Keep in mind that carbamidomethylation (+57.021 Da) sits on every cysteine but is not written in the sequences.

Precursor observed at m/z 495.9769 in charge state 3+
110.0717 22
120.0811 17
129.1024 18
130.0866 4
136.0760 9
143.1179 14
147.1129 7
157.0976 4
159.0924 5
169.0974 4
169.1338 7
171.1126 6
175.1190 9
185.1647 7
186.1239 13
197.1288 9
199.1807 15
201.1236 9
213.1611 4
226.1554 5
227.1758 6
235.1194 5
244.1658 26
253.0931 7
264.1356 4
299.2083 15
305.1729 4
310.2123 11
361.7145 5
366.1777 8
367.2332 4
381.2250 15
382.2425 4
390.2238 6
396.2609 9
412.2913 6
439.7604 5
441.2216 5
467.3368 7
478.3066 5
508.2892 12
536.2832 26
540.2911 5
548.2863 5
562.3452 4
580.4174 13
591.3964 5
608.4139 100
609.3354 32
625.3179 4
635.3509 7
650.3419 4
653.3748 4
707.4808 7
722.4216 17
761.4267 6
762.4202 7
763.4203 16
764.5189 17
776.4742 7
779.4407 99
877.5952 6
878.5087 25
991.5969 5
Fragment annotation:
m/z 110.0717: Imm-H
m/z 129.1024: y1-H2O
m/z 130.0866: y1-NH3
m/z 143.1179: int GI-CO
m/z 147.1129: y1
m/z 157.0976: int VG
m/z 169.0974: b2-NH3
m/z 169.1338: int PV-CO
m/z 171.1126: int GI
m/z 185.1647: int VL-CO
m/z 186.1239: b2
m/z 197.1288: int PV
m/z 199.1807: int LL-CO
m/z 213.1611: int VL
m/z 226.1554: y2-H2O
m/z 227.1758: int LL
m/z 235.1194: int HP
m/z 244.1658: y2
m/z 253.0931: int DH
m/z 299.2083: b3
m/z 305.1729: y5²⁺
m/z 310.2123: int IPV
m/z 361.7145: y6²⁺
m/z 366.1777: int LDH
m/z 367.2332: int GIPV
m/z 381.2250: y3
m/z 390.2238: y7²⁺
m/z 396.2609: b4
m/z 439.7604: y8²⁺
m/z 478.3066: b5-NH3
m/z 580.4174: a6
m/z 608.4139: b6
m/z 609.3354: y5
m/z 707.4808: b7
m/z 722.4216: y6
m/z 761.4267: y7-H2O
m/z 762.4202: y7-NH3
m/z 779.4407: y7
m/z 877.5952: b9
m/z 878.5087: y8
m/z 991.5969: y9
Candidates:
  KGIPVLVGLLDHPK (confidence 0.99)
Modifications: none
Molecular formula: C70H120N18O17
Mass error: +0.7 ppm
Share of listed intensity explained: 76%
Protein's organism: Homo sapiens
Specificity: one end was not made by the enzyme
Residues whose order the peaks leave open: K1-G2, L10-D11

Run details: The sample was obtained from Homo sapiens. Digestion of the proteins employed trypsin. Tandem mass spectra were obtained on Q Exactive HF by means of HCD fragmentation.